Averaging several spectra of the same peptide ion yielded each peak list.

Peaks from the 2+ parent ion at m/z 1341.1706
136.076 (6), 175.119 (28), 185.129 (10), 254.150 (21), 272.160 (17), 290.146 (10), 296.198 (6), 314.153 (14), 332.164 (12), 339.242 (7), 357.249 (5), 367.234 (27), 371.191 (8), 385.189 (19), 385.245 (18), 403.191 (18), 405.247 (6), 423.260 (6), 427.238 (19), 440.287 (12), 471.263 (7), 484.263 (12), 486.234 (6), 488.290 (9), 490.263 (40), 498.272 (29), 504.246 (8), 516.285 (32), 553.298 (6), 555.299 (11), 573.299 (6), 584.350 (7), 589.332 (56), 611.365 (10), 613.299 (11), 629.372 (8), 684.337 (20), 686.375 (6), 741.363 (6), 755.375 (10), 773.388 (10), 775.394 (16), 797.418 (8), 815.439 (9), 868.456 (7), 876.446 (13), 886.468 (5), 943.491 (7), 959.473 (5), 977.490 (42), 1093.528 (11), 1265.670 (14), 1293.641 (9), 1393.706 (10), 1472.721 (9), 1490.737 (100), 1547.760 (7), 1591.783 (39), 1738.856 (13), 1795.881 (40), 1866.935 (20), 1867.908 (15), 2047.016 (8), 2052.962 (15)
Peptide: ALSLMLGEAGFTPTSIDTTADVSLDR (confidence 99%)
Mods: none
Formula: C115H189N29O42S
Matched intensity: 70%
Backbone bonds with an ion: 17 of 25
Identified fragments:
175.119 y1
185.129 b2
254.150 b3-H2O
272.160 b3
290.146 y2
314.153 int. SLM-H2O
332.164 int. SLM
357.249 a4
367.234 b4-H2O
371.191 int. LGEA
385.245 b4
403.191 int. GFTP
488.290 a5
490.263 y4
498.272 b5-H2O
516.285 b5
589.332 y5
611.365 b6-H2O
629.372 b6
775.394 y7
797.418 b8-H2O
815.439 b8
868.456 b9-H2O
876.446 y8
886.468 b9
943.491 b10
959.473 y9-H2O
977.490 y9
1472.721 y14-H2O
1490.737 y14
1591.783 y15
1738.856 y16
1795.881 y17
2052.962 y20

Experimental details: Sample species: Escherichia coli. Ion dissociation was performed by HCD.